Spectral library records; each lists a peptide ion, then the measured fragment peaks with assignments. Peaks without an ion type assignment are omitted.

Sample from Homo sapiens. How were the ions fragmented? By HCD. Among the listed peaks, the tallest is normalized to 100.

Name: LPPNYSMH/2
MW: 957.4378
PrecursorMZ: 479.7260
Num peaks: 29
110.072 40 immonium H
136.076 5 immonium Y
156.077 100 y1
183.149 80 a2
184.108 4 int. PN-CO
195.113 3 int. PP
211.144 27 b2
212.103 39 int. PN
250.119 4 int. NY-CO
269.107 7 y4(2+)
278.113 5 int. NY
287.117 20 y2
309.156 7 int. PPN
347.134 7 int. NYS-H2O
365.144 3 int. NYS
366.146 6 y6-NH3(2+)
374.149 20 y3
374.658 35 y6(2+)
423.184 61 y7(2+)
462.198 19 int. PNYS
472.220 7 int. PPNY
537.213 23 y4
593.239 13 int. PNYSM
634.230 5 y5-NH3
651.255 20 y5
690.291 12 int. PPNYSM
730.297 8 y6-H2O
748.308 77 y6
845.362 5 y7
Probability: 0.99

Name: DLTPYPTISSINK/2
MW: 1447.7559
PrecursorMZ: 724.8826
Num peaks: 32
129.102 10 y1-H2O
130.086 4 y1-NH3
136.075 19 immonium Y
147.112 10 y1
171.112 6 int. TP-CO
181.096 7 int. TP-H2O
199.107 12 int. TP
201.123 75 a2
229.118 53 b2
233.128 51 int. PY-CO
261.123 25 int. PY
261.155 11 y2
294.180 6 int. LTP-H2O
312.155 5 b3-H2O
312.191 4 int. LTP
330.165 11 b3
344.158 3 int. TPY-H2O
362.169 3 int. TPY
399.223 7 int. PTIS
430.246 26 y8(2+)
459.224 3 int. TPYP
461.269 5 y4
486.254 4 int. PTISS
548.303 18 y5
560.306 3 y10(2+)
572.305 5 int. PYPTI
661.386 11 y6
762.437 12 y7
842.464 3 y8-NH3
859.487 100 y8
1022.548 13 y9
1119.602 35 y10
Probability: 0.99

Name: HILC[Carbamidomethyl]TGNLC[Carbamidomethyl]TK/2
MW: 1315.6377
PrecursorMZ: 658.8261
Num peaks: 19
110.071 51 immonium H
129.102 9 y1-H2O
147.112 3 y1
159.077 2 int. TG
223.155 100 a2
248.160 5 y2
251.150 69 b2
346.225 15 b3-H2O
364.236 5 b3
408.190 15 y3
455.236 2 b8(2+)
521.273 3 y4
692.337 10 y6
793.384 12 y7
796.371 9 b7
953.412 24 y8
1049.458 3 y9-NH3
1066.501 81 y9
1069.477 4 b9
Probability: 0.99

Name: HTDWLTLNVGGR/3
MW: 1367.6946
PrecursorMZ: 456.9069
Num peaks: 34
110.072 16 immonium H
158.093 5 y1-NH3
175.120 12 y1
186.124 9 int. NV-CO
187.145 14 int. LT-CO
214.119 4 int. NV
215.115 4 y2-NH3
215.139 4 int. LT
228.135 9 int. LN
232.141 3 y2
239.114 15 b2
272.135 6 y3-NH3
289.163 67 y3
299.669 3 y6-NH3(2+)
354.141 12 b3
368.674 12 b6-H2O(2+)
377.681 10 b6(2+)
388.231 35 y4
411.220 13 y11(3+)
485.248 20 y5-NH3
502.275 100 y5
512.226 13 a4
540.222 42 b4
598.335 16 y6-NH3
615.362 35 y6
625.311 10 a5
635.298 4 b5-H2O
653.307 30 b5
699.382 17 y7-NH3
716.407 34 y7
736.343 51 b6-H2O
754.355 19 b6
867.438 4 b7
981.478 6 b8
Probability: 0.99

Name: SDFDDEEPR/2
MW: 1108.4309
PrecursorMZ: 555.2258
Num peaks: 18
120.082 95 immonium F
175.073 28 a2
175.120 10 y1
203.068 41 b2
235.110 18 int. DF-CO
255.147 13 y2-NH3
263.105 22 int. DF
272.174 73 y2
350.137 2 b3
378.131 9 int. DFD
401.219 20 y3
454.196 3 y7(2+)
512.249 7 y4-H2O
530.263 38 y4
627.276 3 y5-H2O
645.289 79 y5
760.316 100 y6
907.386 66 y7
Probability: 0.99